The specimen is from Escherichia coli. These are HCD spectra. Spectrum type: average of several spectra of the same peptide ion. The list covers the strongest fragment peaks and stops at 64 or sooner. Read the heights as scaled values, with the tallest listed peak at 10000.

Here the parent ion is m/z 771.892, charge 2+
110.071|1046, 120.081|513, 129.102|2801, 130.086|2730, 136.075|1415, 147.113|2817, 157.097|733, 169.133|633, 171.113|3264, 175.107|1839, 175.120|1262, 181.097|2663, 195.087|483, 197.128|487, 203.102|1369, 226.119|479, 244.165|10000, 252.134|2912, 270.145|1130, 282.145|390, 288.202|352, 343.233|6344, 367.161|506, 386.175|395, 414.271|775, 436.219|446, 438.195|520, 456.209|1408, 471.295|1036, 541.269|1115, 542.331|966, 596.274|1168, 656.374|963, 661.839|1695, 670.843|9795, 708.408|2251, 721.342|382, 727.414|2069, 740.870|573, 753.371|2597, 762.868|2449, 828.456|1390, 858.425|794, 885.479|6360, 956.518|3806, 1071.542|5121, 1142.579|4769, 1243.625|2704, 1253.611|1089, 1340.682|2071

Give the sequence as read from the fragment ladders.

Charge 2+ and m/z 771.892 put the neutral mass of the precursor at 1541.769 Da.

The y ions, taken from the C-terminus, build up from water plus a proton (19.018):
y1 147.113: +128.095 = K
y3 343.233: +196.120 = a mass that would fit P + V
y4 414.271: +71.038 = A
y5 471.295: +57.024 = G
y6 542.331: +71.036 = A
y7 656.374: +114.043 = N
y8 727.414: +71.040 = A
y9 828.456: +101.042 = T
y10 885.479: +57.023 = G
y11 956.518: +71.039 = A
y12 1071.542: +115.024 = D
y13 1142.579: +71.037 = A
y14 1243.625: +101.046 = T
y15 1340.682: +97.057 = P
Gap between the last y ion and the whole peptide (MH+): 202.09 = a mass that would fit A + M, or C + V, or T + T

Partial sequence: (202.09 Da)PTADAGTANAGA(196.120 Da)K.

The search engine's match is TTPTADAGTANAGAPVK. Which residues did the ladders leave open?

Gap 202.09 -> TT (202.095)
Gap 196.120 -> PV (196.121)
Peptide mass: 1541.769 Da (calculated).

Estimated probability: 0.99
Assigned peaks: 670.843 [y15^2] | 885.479 [y10] | 343.233 [y3] | 1071.542 [y12] | 1142.579 [y13] | 956.518 [y11] | 252.134 [internal PTA-H2O] | 147.113 [y1] | 129.102 [y1-H2O] | 130.086 [y1-NH3] | 1243.625 [y14] | 1340.682 [y15] | 727.414 [y8] | 175.107 [a2] | 661.839 [y15-H2O^2] | 456.209 [internal PTADA] | 828.456 [y9] | 203.102 [b2] | 270.145 [internal PTA] | 471.295 [y5] | 542.331 [y6] | 656.374 [y7] | 414.271 [y4] | 169.133 [internal PV-CO] | 197.128 [internal PV] | 226.119 [internal GAP] | 282.145 [b3-H2O]